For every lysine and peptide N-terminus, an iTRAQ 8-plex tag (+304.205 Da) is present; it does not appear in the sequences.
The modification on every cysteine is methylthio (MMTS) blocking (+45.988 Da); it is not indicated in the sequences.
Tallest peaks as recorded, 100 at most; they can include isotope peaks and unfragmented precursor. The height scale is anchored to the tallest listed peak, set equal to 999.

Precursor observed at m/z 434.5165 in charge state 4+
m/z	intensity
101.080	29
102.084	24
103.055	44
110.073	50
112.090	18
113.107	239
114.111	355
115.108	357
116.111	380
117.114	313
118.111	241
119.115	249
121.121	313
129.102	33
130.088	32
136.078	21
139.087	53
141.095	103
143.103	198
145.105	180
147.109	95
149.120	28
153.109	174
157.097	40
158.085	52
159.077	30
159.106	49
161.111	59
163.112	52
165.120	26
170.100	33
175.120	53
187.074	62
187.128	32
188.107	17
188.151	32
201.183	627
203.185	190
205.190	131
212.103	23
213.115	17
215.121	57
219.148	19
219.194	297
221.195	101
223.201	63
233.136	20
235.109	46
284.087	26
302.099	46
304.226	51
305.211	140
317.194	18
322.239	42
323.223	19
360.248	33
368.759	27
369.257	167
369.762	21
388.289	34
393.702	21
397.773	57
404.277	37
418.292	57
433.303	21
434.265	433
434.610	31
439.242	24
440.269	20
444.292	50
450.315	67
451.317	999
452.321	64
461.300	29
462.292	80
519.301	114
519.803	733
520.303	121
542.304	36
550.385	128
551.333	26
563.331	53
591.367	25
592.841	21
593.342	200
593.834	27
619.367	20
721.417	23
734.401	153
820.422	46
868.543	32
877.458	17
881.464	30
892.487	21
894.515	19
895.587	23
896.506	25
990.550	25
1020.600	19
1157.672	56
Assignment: KGEDFVK
Match confidence: firm
Close rivals: n/a
Mods: only the fixed ones; Elemental formula: C58[13C]21H131N18[15N]3O21; Monoisotopic mass: 1734.0444 Da; Error: -4.3 ppm; Intensity explained: 51%; Cleavages seen: 6 of 6; Source protein: Malate dehydrogenase, mitochondrial (MDH2, P40926); Location: 329-335; Species: Homo sapiens; Precursor neutral mass: 1734.037 Da
Ion assignments: 113.107 (reporter ion); 114.111 (reporter ion); 115.108 (reporter ion); 116.111 (reporter ion); 117.114 (reporter ion); 118.111 (reporter ion); 119.115 (reporter ion); 121.121 (reporter ion); 284.087 (internal GED-H2O); 302.099 (internal GED); 305.211 (cleaved tag); 369.257 (b1++); 369.762 (b1++ isotope); 397.773 (b2++); 451.317 (y1); 452.321 (y1 isotope); 462.292 (b3++); 519.803 (b4++); 520.303 (b4++ isotope); 550.385 (y2); 593.342 (b5++); 895.587 (a3); 1020.600 (b4-H2O)

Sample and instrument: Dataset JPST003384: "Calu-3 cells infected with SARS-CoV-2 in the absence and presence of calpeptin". Origin (species): Homo sapiens. The proteins underwent trypsin digestion. MS used: TripleTOF 5600.